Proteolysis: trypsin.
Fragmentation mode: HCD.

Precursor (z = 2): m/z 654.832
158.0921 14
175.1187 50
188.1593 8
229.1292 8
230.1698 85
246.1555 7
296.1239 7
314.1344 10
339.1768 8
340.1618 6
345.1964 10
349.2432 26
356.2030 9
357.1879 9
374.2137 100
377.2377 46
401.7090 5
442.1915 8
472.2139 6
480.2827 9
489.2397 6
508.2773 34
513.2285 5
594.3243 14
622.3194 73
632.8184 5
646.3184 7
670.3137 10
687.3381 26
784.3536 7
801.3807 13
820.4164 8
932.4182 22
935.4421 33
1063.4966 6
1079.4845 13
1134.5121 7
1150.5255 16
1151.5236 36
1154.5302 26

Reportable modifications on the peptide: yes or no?
Yes, namely a TMT 6/10/11-plex tag on the N-terminus.

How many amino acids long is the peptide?
Residues: 9.

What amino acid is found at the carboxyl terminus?
It is arginine (R).

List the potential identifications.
{"(+229.16)-FMNPTDQAR": 0.99}

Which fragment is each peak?
158.0921 is y1-NH3 | 175.1187 is y1 | 229.1292 is y2-NH3 | 230.1698 is cleaved tag | 246.1555 is y2 | 296.1239 is internal-PTD-H2O | 314.1344 is internal-PTD | 349.2432 is a1 | 356.2030 is y3-H2O | 357.1879 is y3-NH3 | 374.2137 is y3 | 377.2377 is b1 | 442.1915 is internal-PTDQ | 472.2139 is y4-NH3 | 480.2827 is a2 | 489.2397 is y4 | 508.2773 is b2 | 513.2285 is internal-PTDQA | 594.3243 is a3 | 622.3194 is b3 | 646.3184 is prec-NH3++ | 670.3137 is y6-NH3 | 687.3381 is y6 | 784.3536 is y7-NH3 | 801.3807 is y7 | 820.4164 is b5 | 932.4182 is y8 | 935.4421 is b6 | 1063.4966 is b7

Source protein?
WW domain-binding protein 11 (WBP11, Q9Y2W2, Homo sapiens), residues 14 to 22; it is shared, with other genes numbering 1.